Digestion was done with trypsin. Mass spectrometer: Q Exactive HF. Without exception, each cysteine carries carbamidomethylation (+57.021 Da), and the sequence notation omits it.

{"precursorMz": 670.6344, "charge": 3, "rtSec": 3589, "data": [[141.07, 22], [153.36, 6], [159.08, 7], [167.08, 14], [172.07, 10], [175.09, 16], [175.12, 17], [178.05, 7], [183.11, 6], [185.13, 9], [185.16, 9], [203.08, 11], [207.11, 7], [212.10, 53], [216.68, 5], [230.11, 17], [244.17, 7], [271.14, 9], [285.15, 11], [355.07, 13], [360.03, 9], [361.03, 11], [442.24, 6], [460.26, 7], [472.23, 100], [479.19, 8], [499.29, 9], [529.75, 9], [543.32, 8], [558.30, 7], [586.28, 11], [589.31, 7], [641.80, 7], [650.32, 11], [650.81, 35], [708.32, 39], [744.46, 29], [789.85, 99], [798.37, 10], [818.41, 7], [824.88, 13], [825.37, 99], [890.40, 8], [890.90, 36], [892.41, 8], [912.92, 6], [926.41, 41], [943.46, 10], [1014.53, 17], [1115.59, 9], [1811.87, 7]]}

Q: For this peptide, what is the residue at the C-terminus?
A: Arginine, written R.

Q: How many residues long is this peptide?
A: A total of 18 residues.

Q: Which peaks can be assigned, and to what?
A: 175.12: y1 | 460.26: y3 | 589.31: y4 | 943.46: y8 | 472.23: y8^2 | 529.75: y9^2 | 586.28: y10^2 | 650.81: y11^2 | 708.32: y12^2 | 789.85: y13^2 | 825.37: y14^2 | 890.90: y15^2 | 926.41: y16^2 | 159.08: b2 | 230.11: b3 | 798.37: y6-NH3 | 641.80: y11-H2O^2 | 141.07: b2-H2O | 212.10: b3-H2O | 175.09: internal-AM-CO | 203.08: internal-AM

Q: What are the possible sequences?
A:
  GTAMAYDQ[+0.9840]IDGAPEERER - 98%

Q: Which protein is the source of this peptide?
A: Elongation factor Tu (tuf, A0ABN3ZL50), residues 43 to 60.

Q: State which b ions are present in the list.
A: b2 and b3.